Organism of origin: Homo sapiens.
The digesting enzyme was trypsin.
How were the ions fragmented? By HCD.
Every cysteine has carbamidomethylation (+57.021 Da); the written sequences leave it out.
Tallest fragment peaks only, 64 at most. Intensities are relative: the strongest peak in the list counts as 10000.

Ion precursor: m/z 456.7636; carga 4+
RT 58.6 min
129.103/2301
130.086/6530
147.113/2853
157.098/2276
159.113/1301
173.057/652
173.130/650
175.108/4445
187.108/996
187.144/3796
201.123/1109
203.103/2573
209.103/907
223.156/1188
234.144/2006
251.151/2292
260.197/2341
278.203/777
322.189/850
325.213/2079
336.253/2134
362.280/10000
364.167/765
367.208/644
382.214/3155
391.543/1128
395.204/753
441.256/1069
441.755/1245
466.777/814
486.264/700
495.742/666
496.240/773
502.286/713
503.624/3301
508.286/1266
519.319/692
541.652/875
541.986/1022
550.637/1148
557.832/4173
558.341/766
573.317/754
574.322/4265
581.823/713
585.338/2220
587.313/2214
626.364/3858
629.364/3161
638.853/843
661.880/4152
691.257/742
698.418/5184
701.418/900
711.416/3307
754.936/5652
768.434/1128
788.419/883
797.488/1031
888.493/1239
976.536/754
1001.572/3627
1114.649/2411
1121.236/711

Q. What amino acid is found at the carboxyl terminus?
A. K, that is, lysine.

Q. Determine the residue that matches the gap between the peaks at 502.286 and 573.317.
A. They sit 71.031 apart, and that matches alanine (A) (residue mass 71.037).

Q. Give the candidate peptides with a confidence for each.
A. TTISVAHLLAARQDLSK [very strong, 99%]

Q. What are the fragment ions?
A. 129.10 [y1-H2O], 130.09 [y1-NH3], 147.11 [y1], 175.11 [a2], 203.10 [b2], 234.14 [y2], 322.19 [int AHL], 395.20 [int SVAH], 502.29 [b5], 503.62 [y14+++], 557.83 [y10++], 573.32 [b6], 626.36 [y11++], 661.88 [y12++], 711.42 [y13++], 754.94 [y14++], 888.49 [y8], 1001.57 [y9], 1114.65 [y10]

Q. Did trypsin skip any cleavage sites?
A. The number of missed sites is 1: after R12.

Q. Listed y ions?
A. y1, y2, y8, y9, y10, y11, y12, y13 and y14.